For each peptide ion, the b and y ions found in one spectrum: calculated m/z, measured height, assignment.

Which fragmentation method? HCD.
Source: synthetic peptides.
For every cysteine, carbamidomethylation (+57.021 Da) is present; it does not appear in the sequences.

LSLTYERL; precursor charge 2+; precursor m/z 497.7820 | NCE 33
(132.102,20) (y1)
(201.123,290) (b2)
(288.203,100) (y2)
(341.182,10) (y5²⁺)
(415.255,20) (b4)
(417.246,120) (y3)
(432.235,50) (b7²⁺)
(580.309,490) (y4)
(681.357,1000) (y5)
(794.441,580) (y6)
(863.462,100) (b7)
(881.473,650) (y7)

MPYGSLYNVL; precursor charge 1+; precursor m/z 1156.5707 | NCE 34
(132.102,17) (y1)
(229.101,362) (b2)
(231.170,86) (y2)
(345.213,34) (y3)
(392.164,983) (b3)
(449.185,793) (b4)
(536.217,1000) (b5)
(649.301,741) (b6)
(812.365,396) (b7)
(926.408,638) (b8)
(1025.476,276) (b9)

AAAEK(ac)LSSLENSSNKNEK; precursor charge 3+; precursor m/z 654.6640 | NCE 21
(143.081,194) (b2)
(214.119,97) (b3)
(343.161,69) (b4)
(460.725,28) (y8²⁺)
(513.267,111) (b5)
(525.247,14) (y9²⁺)
(581.789,28) (y10²⁺)
(625.305,111) (y11²⁺)
(626.351,97) (b6)
(668.821,527) (y12²⁺)
(713.383,28) (b7)
(725.363,625) (y13²⁺)
(810.415,555) (y14²⁺)
(874.937,541) (y15²⁺)
(910.455,1000) (y16²⁺)
(945.974,42) (y17²⁺)

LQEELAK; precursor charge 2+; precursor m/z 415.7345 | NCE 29
(147.113,240) (y1)
(218.150,390) (y2)
(242.150,280) (b2)
(331.234,240) (y3)
(359.193,40) (y6²⁺)
(371.193,50) (b3)
(460.277,200) (y4)
(500.235,60) (b4)
(589.319,1000) (y5)
(717.378,780) (y6)

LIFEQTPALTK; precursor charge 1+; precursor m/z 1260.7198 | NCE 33
(227.175,80) (b2)
(248.160,70) (y2)
(361.245,50) (y3)
(374.244,70) (b3)
(432.282,30) (y4)
(503.286,70) (b4)
(529.334,1000) (y5)
(630.382,180) (y6)
(631.345,50) (b5)
(732.393,150) (b6)
(758.441,60) (y7)
(887.483,70) (y8)
(900.483,60) (b8)
(1013.567,50) (b9)
(1034.552,80) (y9)

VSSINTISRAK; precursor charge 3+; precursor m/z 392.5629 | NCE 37
(147.113,70) (y1)
(187.108,130) (b2)
(218.150,70) (y2)
(274.140,10) (b3)
(287.687,20) (y5²⁺)
(338.211,30) (y6²⁺)
(374.251,80) (y3)
(387.224,30) (b4)
(395.233,50) (y7²⁺)
(451.775,20) (y8²⁺)
(461.283,870) (y4)
(574.367,560) (y5)
(675.415,580) (y6)
(789.458,1000) (y7)
(902.542,80) (y8)

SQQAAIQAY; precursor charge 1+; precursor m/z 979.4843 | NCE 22
(216.098,10) (b2)
(344.156,80) (b3)
(381.177,80) (y3)
(415.194,150) (b4)
(486.231,650) (b5)
(494.261,100) (y4)
(565.298,70) (y5)
(599.315,1000) (b6)
(636.335,80) (y6)
(727.373,470) (b7)
(764.394,100) (y7)
(798.410,860) (b8)

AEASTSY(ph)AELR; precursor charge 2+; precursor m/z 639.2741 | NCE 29
(175.119,180) (y1)
(201.087,1000) (b2)
(272.124,380) (b3)
(288.203,150) (y2)
(359.156,90) (b4)
(409.676,60) (y6²⁺)
(417.246,70) (y3)
(460.204,290) (b5)
(488.283,170) (y4)
(503.716,70) (y8²⁺)
(539.234,130) (y9²⁺)
(603.756,30) (y10²⁺)
(731.312,350) (y5)
(818.344,850) (y6)
(919.392,770) (y7)
(1006.424,920) (y8)
(1077.461,750) (y9)

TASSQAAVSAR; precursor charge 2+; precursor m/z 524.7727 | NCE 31
(173.092,600) (b2)
(175.119,90) (y1)
(246.156,40) (y2)
(260.124,160) (b3)
(333.188,300) (y3)
(351.698,70) (y7²⁺)
(395.214,40) (y8²⁺)
(432.257,210) (y4)
(438.730,30) (y9²⁺)
(474.249,30) (y10²⁺)
(475.215,30) (b5)
(503.294,570) (y5)
(546.252,40) (b6)
(574.331,830) (y6)
(702.389,350) (y7)
(789.421,440) (y8)
(876.453,1000) (y9)
(947.490,40) (y10)

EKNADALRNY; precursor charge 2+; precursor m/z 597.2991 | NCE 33
(182.081,40) (y1)
(258.145,50) (b2)
(296.124,30) (y2)
(372.188,80) (b3)
(443.225,20) (b4)
(452.225,120) (y3)
(506.762,60) (b9²⁺)
(532.778,140) (y9²⁺)
(558.252,20) (b5)
(565.309,130) (y4)
(636.346,430) (y5)
(751.373,470) (y6)
(822.410,480) (y7)
(936.453,1000) (y8)